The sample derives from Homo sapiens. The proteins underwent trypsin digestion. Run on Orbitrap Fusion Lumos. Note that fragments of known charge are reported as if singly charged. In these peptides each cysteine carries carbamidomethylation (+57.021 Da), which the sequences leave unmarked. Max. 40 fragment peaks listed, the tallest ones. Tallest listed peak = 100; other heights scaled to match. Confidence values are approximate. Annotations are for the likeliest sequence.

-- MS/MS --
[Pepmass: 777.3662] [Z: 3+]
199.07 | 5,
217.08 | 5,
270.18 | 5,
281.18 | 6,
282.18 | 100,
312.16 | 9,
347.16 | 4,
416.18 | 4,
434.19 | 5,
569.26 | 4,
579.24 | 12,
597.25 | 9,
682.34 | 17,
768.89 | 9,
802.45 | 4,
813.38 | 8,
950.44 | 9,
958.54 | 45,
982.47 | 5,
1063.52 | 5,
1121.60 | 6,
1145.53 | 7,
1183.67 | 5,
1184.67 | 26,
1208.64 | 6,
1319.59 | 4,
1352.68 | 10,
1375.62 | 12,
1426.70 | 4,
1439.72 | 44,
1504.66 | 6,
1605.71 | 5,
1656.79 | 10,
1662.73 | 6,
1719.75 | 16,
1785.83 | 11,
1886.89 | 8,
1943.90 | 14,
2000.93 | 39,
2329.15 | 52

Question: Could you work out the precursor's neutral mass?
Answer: Multiplying (m/z − 1.00728) by 3 gives a neutral mass of 2329.077 Da.

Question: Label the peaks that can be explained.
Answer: 282.18: y2+ +PR(+10), 682.34: y6+, 813.38: y7+ +M, 950.44: y8+ +H, 1063.52: y9+ +L, 1426.70: y12+ +YSL, 1656.79: y14+ +TE, 1785.83: y15+ +E, 1886.89: y16+ +T, 1943.90: y17+ +G, 2000.93: y18+ +G, 217.08: b2+ +ES, 199.07: b2-H2O+, 312.16: b3-H2O+

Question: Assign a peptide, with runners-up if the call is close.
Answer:
1. ESLGGTETEYSLLHMPSTDPR(+10) (0.99)